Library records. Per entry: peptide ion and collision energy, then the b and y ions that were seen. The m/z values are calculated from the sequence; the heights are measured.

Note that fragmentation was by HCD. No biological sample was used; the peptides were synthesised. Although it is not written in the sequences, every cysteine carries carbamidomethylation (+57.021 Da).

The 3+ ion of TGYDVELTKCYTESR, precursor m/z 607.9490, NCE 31
159.076  46 b2
175.119  21 y1
262.151  27 y2
322.140  7 b3
437.167  19 b4
472.219  6 y7^2
492.241  17 y4
522.743  16 y8^2
579.285  19 y9^2
643.806  50 y10^2
655.305  19 y5
693.340  56 y11^2
750.854  100 y12^2
815.335  65 y6
832.385  97 y13^2
860.896  87 y14^2
943.430  29 y7
1044.478  34 y8
1157.562  14 y9
1286.604  6 y10

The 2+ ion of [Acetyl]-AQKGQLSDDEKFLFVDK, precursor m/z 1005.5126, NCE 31
147.113  33 y1
242.114  79 b2
262.140  84 y2
361.208  77 y3
370.208  23 b3
508.277  100 y4
555.289  60 b5
621.361  51 y5
668.373  36 b6
695.336  13 b12^2
751.878  9 b13^2
768.429  42 y6
820.912  11 y14^2
825.412  9 b14^2
870.432  23 b8
884.959  57 y15^2
896.524  27 y7
932.460  34 b16^2
948.989  17 y16^2
985.458  36 b9
1025.567  39 y8
1114.501  13 b10
1140.594  28 y9
1242.596  19 b11
1255.620  19 y10
1342.652  69 y11
1389.664  14 b12
1455.737  47 y12
1502.749  19 b13
1583.795  9 y13
1640.817  49 y14

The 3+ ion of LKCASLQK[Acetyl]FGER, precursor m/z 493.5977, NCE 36
175.119  35 y1
242.186  7 b2
254.629  2 y4^2
304.162  3 y2
339.682  1 y5^2
361.183  62 y3
402.217  6 b3
473.254  4 b4
508.251  100 y4
560.286  13 b5
673.370  9 b6
678.357  61 y5
683.351  1 y11^2
801.429  10 b7
806.416  17 y6
919.500  1 y7
1006.532  6 y8
1237.599  1 y10

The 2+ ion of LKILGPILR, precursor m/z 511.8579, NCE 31
175.119  8 y1
242.186  45 b2
288.203  1 y2
355.270  31 b3
455.316  25 y8^2
468.354  7 b4
498.340  14 y4
525.376  2 b5
555.361  57 y5
668.445  78 y6
781.529  100 y7
909.624  1 y8

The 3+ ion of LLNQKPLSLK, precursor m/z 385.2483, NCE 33
147.113  37 y1
227.175  12 b2
260.197  12 y2
279.186  5 y5^2
341.218  2 b3
343.234  4 y6^2
347.229  29 y3
407.263  3 y7^2
460.313  9 y4
464.285  22 y8^2
469.277  1 b4
520.827  13 y9^2
557.366  100 y5
685.461  32 y6
813.519  8 y7
894.541  1 b8
927.562  5 y8

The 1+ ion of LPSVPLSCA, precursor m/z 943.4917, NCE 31
211.144  14 b2
250.086  6 y2
298.176  30 b3
337.118  24 y3
397.245  10 b4
450.202  3 y4
547.254  100 y5
607.381  4 b6
646.323  5 y6
830.408  5 y8

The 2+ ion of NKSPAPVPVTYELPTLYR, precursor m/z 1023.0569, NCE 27
175.119  7 y1
243.145  42 b2
330.177  54 b3
338.182  4 y2
427.230  3 b4
451.266  2 y3
498.267  28 b5
595.320  2 b6
649.367  17 y5
676.366  25 y11^2
694.388  40 b7
762.451  12 y6
774.427  15 y13^2
809.946  3 y14^2
858.472  59 y15^2
890.509  7 b9
891.493  9 y7
901.988  39 y16^2
966.035  8 y17^2
1054.557  7 y8
1154.620  2 b11
1155.604  17 y9
1254.673  3 y10
1283.663  3 b12
1351.726  100 y11
1396.747  6 b13
1450.794  3 y12
1547.847  47 y13
1618.884  5 y14
1715.937  48 y15
1802.969  15 y16

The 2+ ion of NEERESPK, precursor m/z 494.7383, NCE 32
147.113  20 y1
244.093  23 b2
244.166  77 y2
308.674  5 y5^2
329.643  1 b5^2
331.198  20 y3
373.159  6 b6^2
373.196  36 y6^2
421.686  2 b7^2
437.717  20 y7^2
529.237  9 b4
616.341  15 y5
658.279  23 b5
745.311  100 b6
842.364  5 b7
874.427  15 y7

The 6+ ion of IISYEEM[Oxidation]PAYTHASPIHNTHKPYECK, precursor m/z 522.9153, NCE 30
147.113  20 y1
227.175  40 b2
307.143  40 y2
314.207  12 b3
321.157  16 y7^3
348.655  35 y5^2
412.702  11 y6^2
436.186  6 y3
438.540  5 y10^3
481.232  12 y7^2
508.586  14 y12^3
531.755  6 y8^2
537.596  6 y13^3
588.777  17 y9^2
599.249  11 y4
606.313  13 b5
606.962  18 y15^3
640.644  13 y16^3
657.306  29 y10^2
694.999  18 y17^3
696.302  100 y5
718.678  30 y18^3
735.356  22 b6
751.029  52 y19^3
762.375  54 y12^2
805.891  31 y13^2
824.397  15 y6
841.409  20 y14^2
909.939  10 y15^2
910.432  10 b16^2
960.463  4 y16^2
961.456  12 y7

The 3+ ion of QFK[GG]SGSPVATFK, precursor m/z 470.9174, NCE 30
147.113  16 y1
276.134  5 b2
294.181  23 y2
303.156  1 b4^2
331.697  100 y6^2
375.213  3 y7^2
395.229  24 y3
423.709  1 b7^2
466.266  91 y4
473.243  1 b8^2
518.272  4 b3
565.334  48 y5
568.309  3 y10^2
605.304  2 b4
641.843  2 y11^2
662.387  86 y6
806.441  8 y8
893.473  7 y9

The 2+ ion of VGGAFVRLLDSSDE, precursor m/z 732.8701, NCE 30
148.060  53 y1
157.097  28 b2
214.119  47 b3
263.087  100 y2
285.156  29 b4
350.119  30 y3
400.742  2 b8^2
432.224  25 b5
437.151  18 y4
457.285  2 b9^2
514.798  10 b10^2
517.262  1 y9^2
531.293  8 b6
552.178  15 y5
558.314  3 b11^2
659.344  7 b13^2
665.262  4 y6
687.394  25 b7
778.346  4 y7
800.478  21 b8
913.562  79 b9
934.448  35 y8
1028.589  66 b10
1033.516  55 y9
1115.621  31 b11
1180.584  44 y10
1202.653  35 b12
1251.622  6 y11
1308.643  16 y12
1317.680  27 b13
1365.664  33 y13